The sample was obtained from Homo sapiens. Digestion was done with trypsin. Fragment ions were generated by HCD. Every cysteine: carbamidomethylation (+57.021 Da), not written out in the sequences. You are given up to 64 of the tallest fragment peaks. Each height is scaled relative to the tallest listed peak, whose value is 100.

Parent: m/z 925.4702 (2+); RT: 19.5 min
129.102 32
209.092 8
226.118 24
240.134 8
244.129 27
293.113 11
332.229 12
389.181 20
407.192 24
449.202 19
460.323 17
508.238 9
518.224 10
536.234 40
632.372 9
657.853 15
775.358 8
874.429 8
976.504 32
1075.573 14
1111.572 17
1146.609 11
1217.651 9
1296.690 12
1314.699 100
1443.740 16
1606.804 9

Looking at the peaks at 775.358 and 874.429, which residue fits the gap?
Observed 99.071, residue mass 99.068, matched to valine (V).

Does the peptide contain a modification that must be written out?
No reportable modification.

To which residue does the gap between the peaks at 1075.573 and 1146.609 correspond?
The residue matching the gap of 71.036 is alanine (A), residue mass 71.037.

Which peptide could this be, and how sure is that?
DKYEPAAVSEQGDKKGK (confidence 99%)

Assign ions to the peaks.
332.229 [y3], 460.323 [y4], 632.372 [y6], 976.504 [y9], 1075.573 [y10], 1146.609 [y11], 1217.651 [y12], 1314.699 [y13], 657.853 [y13++], 1443.740 [y14], 1606.804 [y15], 244.129 [b2], 407.192 [b3], 536.234 [b4], 775.358 [b7], 874.429 [b8], 129.102 [y1-H2O], 1296.690 [y13-H2O], 226.118 [b2-H2O], 389.181 [b3-H2O], 518.224 [b4-H2O], 508.238 [a4], 240.134 [int. PAA], 293.113 [int. YE]

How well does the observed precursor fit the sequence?
The theoretical m/z is 925.4682, which gives an error of +2.2 ppm.

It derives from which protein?
Sodium/potassium-transporting ATPase subunit alpha-1 (ATP1A1, P05023), residues 8 to 24.

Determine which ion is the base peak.
The peak at m/z 1314.699 is assigned to y13, which represents the last 13 residues (PAAVSEQGDKKGK), charge 1+.